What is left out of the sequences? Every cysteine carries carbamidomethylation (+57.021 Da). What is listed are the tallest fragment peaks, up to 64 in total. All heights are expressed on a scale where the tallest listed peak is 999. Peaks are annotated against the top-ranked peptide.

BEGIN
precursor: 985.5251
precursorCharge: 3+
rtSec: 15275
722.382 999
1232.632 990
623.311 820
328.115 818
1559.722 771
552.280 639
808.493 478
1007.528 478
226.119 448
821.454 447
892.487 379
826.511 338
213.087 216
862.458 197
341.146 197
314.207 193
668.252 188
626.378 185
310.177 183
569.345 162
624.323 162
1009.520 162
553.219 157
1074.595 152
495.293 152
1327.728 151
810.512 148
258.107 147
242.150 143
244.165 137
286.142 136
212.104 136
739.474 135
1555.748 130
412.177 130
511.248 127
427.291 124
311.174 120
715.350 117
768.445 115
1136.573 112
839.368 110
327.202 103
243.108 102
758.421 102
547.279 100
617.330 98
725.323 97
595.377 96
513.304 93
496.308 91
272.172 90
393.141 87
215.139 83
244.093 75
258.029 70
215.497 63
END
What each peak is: internal PD at 213.09, internal PQ at 226.12, internal LQ at 242.15, internal NQ at 243.11, internal QD at 244.09, internal DAV at 286.14, y2 at 310.18, b3 at 314.21, internal LAAA at 327.20, internal PDD at 328.12, internal DPQ at 341.15, b4 at 427.29, b5-H2O at 496.31, internal PQDAV at 511.25, y4 at 552.28, y5 at 623.31, internal PDDPQD at 668.25, y6 at 722.38, b8-H2O at 808.49, y7 at 821.45, b8 at 826.51, y8 at 892.49, y9 at 1007.53, y11 at 1232.63, y14 at 1559.72
Top hit: TVLLSLQALLAAAEPDDPQDAVVANQYK at M+1 (90%)
Matched intensity: 70%
Source protein: Ubiquitin-conjugating enzyme E2 K (UBE2K, P61086)
Taxon: Homo sapiens
Precursor neutral mass: 2953.553 Da (M+1 peak)
Order taken from the database: T1-L3, S5-A8, L9-E14, P15-D17, P18-Q19, N25-Q26, Y27-K28

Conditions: Source organism: Homo sapiens. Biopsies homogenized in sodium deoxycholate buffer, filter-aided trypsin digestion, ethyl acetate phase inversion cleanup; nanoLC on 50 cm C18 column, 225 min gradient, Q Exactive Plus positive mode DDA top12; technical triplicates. Conditions of this sample: material: colon mucosa biopsy; clinical group: rheumatoid arthritis, gastrointestinal healthy; method: label-free LC-MS/MS, Q Exactive Plus, positive DDA. Digested with trypsin. The method of fragmentation was HCD.